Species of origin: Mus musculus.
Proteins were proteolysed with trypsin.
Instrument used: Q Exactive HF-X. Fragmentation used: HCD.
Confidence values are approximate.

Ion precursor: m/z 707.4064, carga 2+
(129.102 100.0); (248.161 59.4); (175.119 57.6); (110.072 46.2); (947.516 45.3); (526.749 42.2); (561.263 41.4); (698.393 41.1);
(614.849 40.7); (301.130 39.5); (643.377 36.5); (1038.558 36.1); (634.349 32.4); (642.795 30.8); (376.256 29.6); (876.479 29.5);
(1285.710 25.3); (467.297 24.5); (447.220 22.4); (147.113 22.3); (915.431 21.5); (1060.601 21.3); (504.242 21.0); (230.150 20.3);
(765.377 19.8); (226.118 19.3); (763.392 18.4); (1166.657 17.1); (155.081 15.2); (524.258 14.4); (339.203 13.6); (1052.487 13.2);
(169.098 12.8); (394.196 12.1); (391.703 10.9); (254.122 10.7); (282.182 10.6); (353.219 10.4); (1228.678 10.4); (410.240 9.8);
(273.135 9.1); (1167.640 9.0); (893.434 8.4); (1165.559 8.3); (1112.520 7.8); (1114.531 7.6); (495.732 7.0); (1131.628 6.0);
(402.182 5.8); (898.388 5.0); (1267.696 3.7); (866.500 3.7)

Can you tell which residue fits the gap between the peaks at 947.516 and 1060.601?
The gap equals 113.085 and corresponds to leucine or isoleucine (L/I), which has a residue mass of 113.084.

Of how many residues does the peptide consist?
The peptide is 14 residues long.

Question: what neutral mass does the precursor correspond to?
From (m/z − 1.00728) × 2 we get 1412.798 Da.

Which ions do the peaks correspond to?
y(1)-H2O 129.10
y(1) 147.11
internal GP 155.08
b(2)-NH3 169.10
internal GPA 226.12
y(2)-H2O 230.15
y(2) 248.16
internal PAL 282.18
internal GPAL 339.20
internal PALA 353.22
y(3) 376.26
b(5) 467.30
y(12)++ 614.85
b(13)++ 634.35
y(7) 763.39
y(8) 876.48
y(9) 947.52
b(11) 1038.56
y(10) 1060.60
y(11) 1131.63
b(12) 1166.66
y(12) 1228.68
b(13) 1267.70
y(13) 1285.71

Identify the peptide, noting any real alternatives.
KGPALAIQSGDKTK
Estimated confidence: 0.99

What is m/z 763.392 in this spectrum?
m/z 763.392 is labelled y(7), which refers to the last 7 residues (QSGDKTK), charge 1+.

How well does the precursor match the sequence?
-0.3 ppm, based on a calculated m/z of 707.4066.